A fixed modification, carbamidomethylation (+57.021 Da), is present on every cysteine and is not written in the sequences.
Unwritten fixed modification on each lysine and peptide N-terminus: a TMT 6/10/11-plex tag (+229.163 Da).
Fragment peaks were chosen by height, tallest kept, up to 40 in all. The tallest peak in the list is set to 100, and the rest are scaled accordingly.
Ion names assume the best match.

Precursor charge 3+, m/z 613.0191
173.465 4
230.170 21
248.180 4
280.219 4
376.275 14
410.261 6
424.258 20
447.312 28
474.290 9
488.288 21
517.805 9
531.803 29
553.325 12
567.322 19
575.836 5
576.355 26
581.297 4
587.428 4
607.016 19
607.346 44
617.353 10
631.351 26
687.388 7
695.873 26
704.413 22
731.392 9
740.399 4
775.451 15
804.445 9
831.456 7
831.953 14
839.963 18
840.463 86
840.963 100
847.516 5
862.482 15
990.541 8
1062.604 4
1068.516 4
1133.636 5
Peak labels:
mz,ion
376.275,y1 +K
447.312,y2 +A
576.355,y3 +E
704.413,y4 +Q
775.451,y5 +A
862.482,y6 +S
990.541,y7 +Q
587.428,b1 +K
847.516,b3 +ME
424.258,b3^2+
488.288,b4^2+ +Q
1062.604,b5 +S
531.803,b5^2+
1133.636,b6 +A
567.322,b6^2+
631.351,b7^2+ +Q
695.873,b8^2+ +E
731.392,b9^2+ +A
687.388,y4-17
607.016,precursor-18^3+
607.346,precursor-17^3+
230.170,cleaved tag
Match: KMEQSAQEAK
How sure: 0.99
Alternative assignments: none
Modified residues: only the fixed ones
Elemental formula: C70[13C]12H140N17[15N]3O24S
Precursor mass error: -1.6 ppm
Share of listed intensity explained: 55%
Bond coverage: 8 of 9
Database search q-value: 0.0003
Source protein: Hsp90 chaperone protein kinase-targeting subunit (CTHT_0026190, G0S6B8)
Protein's organism: Chaetomium thermophilum
Neutral mass: 1836.035 Da

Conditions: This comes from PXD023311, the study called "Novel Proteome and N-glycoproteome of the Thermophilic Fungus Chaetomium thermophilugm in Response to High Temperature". The sample was prepared from Thermochaetoides thermophila. Sample conditions: strain: CGMCC 3.17990; material: mycelium; medium: CCM medium; time: 3 days growth; temperature: 30, 50 and 55 °C mixed in one TMT set; fraction: 17. enzyme=trypsin. Data were collected with HCD fragmentation on Q Exactive Plus.